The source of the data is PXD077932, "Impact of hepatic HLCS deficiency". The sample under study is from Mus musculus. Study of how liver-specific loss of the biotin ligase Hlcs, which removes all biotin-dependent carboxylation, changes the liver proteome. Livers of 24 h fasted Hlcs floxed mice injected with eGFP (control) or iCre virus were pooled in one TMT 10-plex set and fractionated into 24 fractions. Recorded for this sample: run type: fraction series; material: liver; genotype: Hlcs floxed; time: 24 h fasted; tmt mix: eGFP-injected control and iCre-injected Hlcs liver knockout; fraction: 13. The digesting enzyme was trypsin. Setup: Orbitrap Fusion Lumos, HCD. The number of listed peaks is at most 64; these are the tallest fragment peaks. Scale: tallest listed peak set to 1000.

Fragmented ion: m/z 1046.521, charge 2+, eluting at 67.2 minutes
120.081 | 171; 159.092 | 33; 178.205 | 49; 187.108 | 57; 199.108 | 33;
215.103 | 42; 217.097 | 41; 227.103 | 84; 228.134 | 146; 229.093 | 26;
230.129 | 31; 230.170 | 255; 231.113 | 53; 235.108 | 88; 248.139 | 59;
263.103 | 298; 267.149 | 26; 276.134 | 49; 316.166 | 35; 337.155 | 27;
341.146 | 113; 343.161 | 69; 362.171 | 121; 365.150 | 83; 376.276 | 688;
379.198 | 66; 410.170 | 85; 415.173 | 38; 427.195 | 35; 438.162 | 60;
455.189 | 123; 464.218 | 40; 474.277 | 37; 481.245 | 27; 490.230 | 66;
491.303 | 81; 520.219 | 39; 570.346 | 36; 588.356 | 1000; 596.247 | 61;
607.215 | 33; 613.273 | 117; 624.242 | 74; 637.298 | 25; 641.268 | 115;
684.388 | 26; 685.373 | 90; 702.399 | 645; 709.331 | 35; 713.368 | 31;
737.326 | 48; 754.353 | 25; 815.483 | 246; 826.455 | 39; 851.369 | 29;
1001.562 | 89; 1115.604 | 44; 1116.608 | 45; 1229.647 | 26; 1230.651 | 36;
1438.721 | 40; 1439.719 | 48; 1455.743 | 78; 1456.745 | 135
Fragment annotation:
* 376.276 = y1+ +K[TMT6plex]
* 491.303 = y2+ +D
* 588.356 = y3+ +P
* 702.399 = y4+ +N
* 815.483 = y5+ +I
* 1001.562 = y6+ +W
* 1115.604 = y7+ +N
* 1229.647 = y8+ +N
* 1455.743 = y10+ +PE
* 263.103 = b2+ +FD
* 362.171 = b3+ +V
* 490.230 = b4+ +Q
* 637.298 = b5+ +F
* 474.277 = y2-NH3+
* 570.346 = y3-H2O+
* 684.388 = y4-H2O+
* 685.373 = y4-NH3+
* 1438.721 = y10-NH3+
* 235.108 = a2+
* 187.108 = DV-CO internal
* 199.108 = PE-CO internal
* 215.103 = DV internal
* 227.103 = PE internal
* 228.134 = VQ internal
* 229.093 = NN internal
* 248.139 = QF-CO internal
* 276.134 = QF internal
* 341.146 = PEN internal
* 343.161 = DVQ internal
* 415.173 = NNW internal
* 455.189 = PENN internal
* 641.268 = PENNW internal
* 754.353 = PENNWI internal
* 120.081 = imm. F
* 159.092 = imm. W
* 230.170 = whole tag
* 1116.608 = y7+ 13C
* 1230.651 = y8+ 13C
* 1439.719 = y10-NH3+ 13C
* 1456.745 = y10+ 13C
Candidate peptides:
#1 FDVQFPENNWINPDK[TMT6plex] (high)
Elemental formula: C94[13C]4H139N22[15N]O28; Bonds covered: 12 of 14; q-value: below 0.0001; Protein's organism: Mus musculus; Neutral mass: 2091.027 Da